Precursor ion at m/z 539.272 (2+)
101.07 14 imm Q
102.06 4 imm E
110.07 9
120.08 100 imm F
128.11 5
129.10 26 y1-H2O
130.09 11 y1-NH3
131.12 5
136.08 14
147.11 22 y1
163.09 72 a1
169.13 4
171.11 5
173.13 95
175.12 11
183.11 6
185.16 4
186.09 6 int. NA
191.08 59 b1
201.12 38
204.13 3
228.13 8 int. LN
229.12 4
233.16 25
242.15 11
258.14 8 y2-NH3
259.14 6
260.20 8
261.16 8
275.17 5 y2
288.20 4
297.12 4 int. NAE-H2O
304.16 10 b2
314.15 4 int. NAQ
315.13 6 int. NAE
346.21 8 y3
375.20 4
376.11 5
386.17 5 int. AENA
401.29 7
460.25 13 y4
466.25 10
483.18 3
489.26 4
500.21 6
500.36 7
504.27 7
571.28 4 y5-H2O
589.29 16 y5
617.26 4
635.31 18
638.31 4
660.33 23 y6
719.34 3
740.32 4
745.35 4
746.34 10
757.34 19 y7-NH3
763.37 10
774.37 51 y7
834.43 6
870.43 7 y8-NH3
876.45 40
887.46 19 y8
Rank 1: [Carbamyl]-FLNAENAQK
Probability correct: 99%
Explained intensity: 55%; Cleavages seen: 8 of 8; From protein: Ran-specific GTPase-activating protein (RANBP1, P43487); Organism: Homo sapiens; Measured neutral mass: 1076.529 Da
Probably mixed in: TVLQMDELK [z=2] - 201.12 = b2, 260.20 = y2, 504.27 = y4, 635.31 = y5, 763.37 = y6, 876.45 = y7

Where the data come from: Species sampled: Homo sapiens. Conditions of this sample: material: cell line; strain: KURAMOCHI. Peptides were produced with trypsin as the protease. Fragmentation mode: HCD.